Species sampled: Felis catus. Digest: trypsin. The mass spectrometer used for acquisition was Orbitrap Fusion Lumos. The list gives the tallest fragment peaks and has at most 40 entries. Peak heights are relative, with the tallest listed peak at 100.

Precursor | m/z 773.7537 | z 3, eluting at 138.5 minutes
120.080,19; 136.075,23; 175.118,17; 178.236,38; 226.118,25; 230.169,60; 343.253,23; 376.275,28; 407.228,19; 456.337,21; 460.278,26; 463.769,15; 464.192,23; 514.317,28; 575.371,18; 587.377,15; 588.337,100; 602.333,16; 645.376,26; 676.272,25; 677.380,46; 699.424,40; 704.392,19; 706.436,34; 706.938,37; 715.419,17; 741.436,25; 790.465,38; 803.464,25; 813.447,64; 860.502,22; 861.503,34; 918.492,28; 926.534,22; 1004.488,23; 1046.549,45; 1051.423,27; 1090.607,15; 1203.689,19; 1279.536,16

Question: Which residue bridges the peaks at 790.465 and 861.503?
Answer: The gap is 71.038, which matches alanine (A), residue mass 71.037.

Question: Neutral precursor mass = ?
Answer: Take the m/z, subtract 1.00728, multiply what remains by 3, and you get 2318.239 Da.

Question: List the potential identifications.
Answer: [+229.1629]-GNIYLAGQNIQDVSLESLR
Match probability: 99%

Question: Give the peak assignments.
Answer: 136.075 = imm(Y), 175.118 = y1, 230.169 = whole tag, 514.317 = b3, 677.380 = b4, 704.392 = y6, 790.465 = b5, 803.464 = y7, 861.503 = b6, 918.492 = y8, 1046.549 = y9

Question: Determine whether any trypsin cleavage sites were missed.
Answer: Missed cleavages: none.

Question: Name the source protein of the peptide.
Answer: Iron-sulfur clusters transporter ABCB7, mitochondrial (ABCB7, A0ABI7VSJ8), residues 501 to 519.

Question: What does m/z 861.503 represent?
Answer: The signal at m/z 861.503 corresponds to b6, namely the first 6 residues (GNIYLA), charge 1+.

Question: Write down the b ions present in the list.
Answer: b3, b4, b5 and b6.